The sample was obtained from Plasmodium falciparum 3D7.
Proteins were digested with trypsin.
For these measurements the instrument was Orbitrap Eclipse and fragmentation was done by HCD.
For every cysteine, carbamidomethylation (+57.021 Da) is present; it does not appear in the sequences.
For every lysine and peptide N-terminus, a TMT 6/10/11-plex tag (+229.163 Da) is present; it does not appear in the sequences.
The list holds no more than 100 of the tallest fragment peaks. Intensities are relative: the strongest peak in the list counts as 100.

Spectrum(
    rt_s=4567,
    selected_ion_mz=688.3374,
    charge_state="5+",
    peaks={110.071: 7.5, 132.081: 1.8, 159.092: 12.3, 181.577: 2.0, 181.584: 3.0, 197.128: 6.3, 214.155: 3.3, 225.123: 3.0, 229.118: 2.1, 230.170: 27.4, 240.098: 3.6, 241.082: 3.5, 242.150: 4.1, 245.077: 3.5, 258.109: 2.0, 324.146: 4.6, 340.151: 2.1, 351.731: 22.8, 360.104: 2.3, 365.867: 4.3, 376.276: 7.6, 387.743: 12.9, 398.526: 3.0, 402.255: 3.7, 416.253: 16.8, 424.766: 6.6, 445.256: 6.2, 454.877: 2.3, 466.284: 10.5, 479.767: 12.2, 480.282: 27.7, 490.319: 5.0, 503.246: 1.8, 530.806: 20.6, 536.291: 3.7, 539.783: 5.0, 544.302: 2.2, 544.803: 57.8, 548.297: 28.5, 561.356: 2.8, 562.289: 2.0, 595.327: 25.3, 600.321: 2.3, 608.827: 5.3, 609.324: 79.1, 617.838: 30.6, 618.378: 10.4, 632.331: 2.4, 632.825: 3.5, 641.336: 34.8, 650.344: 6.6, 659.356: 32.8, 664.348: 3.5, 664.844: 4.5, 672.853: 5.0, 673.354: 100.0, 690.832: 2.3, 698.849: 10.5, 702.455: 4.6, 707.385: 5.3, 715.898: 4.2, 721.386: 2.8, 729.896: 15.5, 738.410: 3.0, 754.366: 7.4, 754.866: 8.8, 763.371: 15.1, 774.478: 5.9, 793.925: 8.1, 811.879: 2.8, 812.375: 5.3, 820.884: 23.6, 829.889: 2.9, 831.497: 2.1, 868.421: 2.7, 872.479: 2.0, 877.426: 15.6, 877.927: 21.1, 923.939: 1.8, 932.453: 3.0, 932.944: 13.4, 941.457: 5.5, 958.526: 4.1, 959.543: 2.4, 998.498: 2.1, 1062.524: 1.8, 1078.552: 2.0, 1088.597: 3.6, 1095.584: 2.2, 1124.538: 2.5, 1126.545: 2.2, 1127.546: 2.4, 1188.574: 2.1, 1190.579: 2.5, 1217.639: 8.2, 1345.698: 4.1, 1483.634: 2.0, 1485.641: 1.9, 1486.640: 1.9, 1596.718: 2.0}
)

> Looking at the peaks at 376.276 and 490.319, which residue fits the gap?
Gap 114.043: asparagine (N), residue mass 114.043.

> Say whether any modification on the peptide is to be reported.
Yes. Modification entry: phosphorylation on S16.

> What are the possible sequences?
  KDEQEEQIQLDEDWHS[+79.9663]DRGANK	confident, 99%

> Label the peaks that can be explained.
y1 +K (376.28) | y2 +N (490.32) | y3 +A (561.36) | y4 +G (618.38) | y5 +R (774.48) | y5^2+ (387.74) | y6^2+ +D (445.26) | y8^3+ +HS[+79.9663] (398.53) | b2 +KD (702.46) | b2^2+ (351.73) | b3 +E (831.50) | b3^2+ (416.25) | b4^2+ +Q (480.28) | b5 +E (1088.60) | b5^2+ (544.80) | b6 +E (1217.64) | b6^2+ (609.32) | b7 +Q (1345.70) | b7^2+ (673.35) | b8^2+ +I (729.90) | b9^2+ +Q (793.93) | y6-NH3 (872.48) | y7-H3PO4 (958.53) | y7-H3PO4^2+ (479.77) | y8-H3PO4 (1095.58) | y8-H3PO4^2+ (548.30) | y9-H3PO4^2+ (641.34) | y10-H3PO4^2+ (698.85) | y11-H3PO4^2+ (763.37) | y12-H3PO4^2+ (820.88) | y13-H3PO4^2+ (877.43) | y14-H3PO4^2+ (941.46) | y17-H3PO4^2+ (1126.55) | b5-NH3^2+ (536.29) | b6-H2O^2+ (600.32) | b7-H2O^2+ (664.35) | b7-NH3^2+ (664.84) | b8-NH3^2+ (721.39) | int QI-CO (214.16) | int LD (229.12) | int EQ-H2O (240.10) | int QI (242.15) | int DE (245.08) | int EQ (258.11) | int WH (324.15) | int DED (360.10) | immonium H (110.07) | immonium W (159.09) | intact tag (230.17) | y13-H3PO4^2+ isotope (877.93)